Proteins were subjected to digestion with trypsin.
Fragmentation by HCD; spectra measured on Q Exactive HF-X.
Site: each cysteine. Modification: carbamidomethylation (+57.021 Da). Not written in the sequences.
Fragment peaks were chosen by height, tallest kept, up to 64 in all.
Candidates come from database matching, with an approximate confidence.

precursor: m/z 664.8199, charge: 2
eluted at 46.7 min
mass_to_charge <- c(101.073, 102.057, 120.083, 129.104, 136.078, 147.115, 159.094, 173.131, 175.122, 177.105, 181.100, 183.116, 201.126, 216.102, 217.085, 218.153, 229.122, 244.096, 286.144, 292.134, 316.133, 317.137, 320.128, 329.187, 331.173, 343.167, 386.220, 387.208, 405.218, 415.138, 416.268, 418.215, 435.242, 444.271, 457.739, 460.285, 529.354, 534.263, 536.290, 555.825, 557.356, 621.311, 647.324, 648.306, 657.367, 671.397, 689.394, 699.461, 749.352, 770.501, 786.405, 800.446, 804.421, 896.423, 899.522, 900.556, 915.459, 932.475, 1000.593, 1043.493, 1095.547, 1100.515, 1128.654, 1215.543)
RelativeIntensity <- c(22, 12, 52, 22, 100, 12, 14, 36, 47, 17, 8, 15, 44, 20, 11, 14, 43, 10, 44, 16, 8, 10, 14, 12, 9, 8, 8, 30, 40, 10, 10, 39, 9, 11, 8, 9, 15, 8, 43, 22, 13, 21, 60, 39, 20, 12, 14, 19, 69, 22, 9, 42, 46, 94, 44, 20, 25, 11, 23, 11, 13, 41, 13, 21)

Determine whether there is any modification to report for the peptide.
Modifications to report: none.

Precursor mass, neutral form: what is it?
With 1.00728 as the proton mass, (m/z − 1.00728) × 2 = 1327.625 Da.

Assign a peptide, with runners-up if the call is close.
LDGFFTNETER
How sure: very strong
Competing matches: none in contention

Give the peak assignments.
* 102.057 = imm. E
* 120.083 = imm. F
* 175.122 = y1
* 201.126 = a2
* 229.122 = b2
* 286.144 = b3
* 320.128 = int DGF
* 387.208 = y3-H2O
* 405.218 = y3
* 534.263 = y4
* 648.306 = y5
* 749.352 = y6
* 896.423 = y7
* 1043.493 = y8
* 1100.515 = y9
* 1215.543 = y10